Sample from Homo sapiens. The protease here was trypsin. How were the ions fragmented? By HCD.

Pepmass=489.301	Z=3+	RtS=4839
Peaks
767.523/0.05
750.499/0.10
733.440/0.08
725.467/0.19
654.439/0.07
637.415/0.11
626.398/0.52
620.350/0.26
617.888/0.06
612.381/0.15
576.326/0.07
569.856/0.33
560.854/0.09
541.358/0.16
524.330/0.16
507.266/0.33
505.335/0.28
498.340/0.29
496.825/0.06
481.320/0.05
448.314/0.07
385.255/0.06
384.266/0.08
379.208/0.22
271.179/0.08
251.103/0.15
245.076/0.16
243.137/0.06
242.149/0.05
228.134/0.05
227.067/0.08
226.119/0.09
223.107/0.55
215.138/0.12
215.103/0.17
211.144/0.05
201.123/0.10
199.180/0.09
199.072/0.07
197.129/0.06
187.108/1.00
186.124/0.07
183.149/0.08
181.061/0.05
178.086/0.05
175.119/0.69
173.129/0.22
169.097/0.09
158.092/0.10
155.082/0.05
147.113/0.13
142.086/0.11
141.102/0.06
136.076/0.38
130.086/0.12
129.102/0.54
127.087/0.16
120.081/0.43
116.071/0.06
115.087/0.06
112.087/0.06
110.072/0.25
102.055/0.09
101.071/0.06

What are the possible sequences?
#1 DVLENKLLPLRR [secure]

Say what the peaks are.
102.055 = imm(E), 112.087 = imm(R-NH3), 158.092 = y_1-NH3, 175.119 = y_1, 187.108 = a_2, 215.103 = b_2, 271.179 = y_4^2, 384.266 = y_6^2, 448.314 = y_7^2, 496.825 = y_8-NH3^2, 505.335 = y_8^2, 524.330 = y_4-NH3, 541.358 = y_4, 560.854 = y_9-H2O^2, 569.856 = y_9^2, 617.888 = y_10-NH3^2, 626.398 = y_10^2, 637.415 = y_5-NH3, 654.439 = y_5, 750.499 = y_6-NH3, 767.523 = y_6

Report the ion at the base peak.
The ion observed at m/z 187.108 is a_2. It represents the first 2 residues (DV), charge 1+, minus CO.

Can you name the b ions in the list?
b2.

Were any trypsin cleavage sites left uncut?
2, after K6 and R11.

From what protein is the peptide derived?
Dynamin-2 (DNM2, P50570), residues 218 to 229; it is shared, with other genes numbering 2.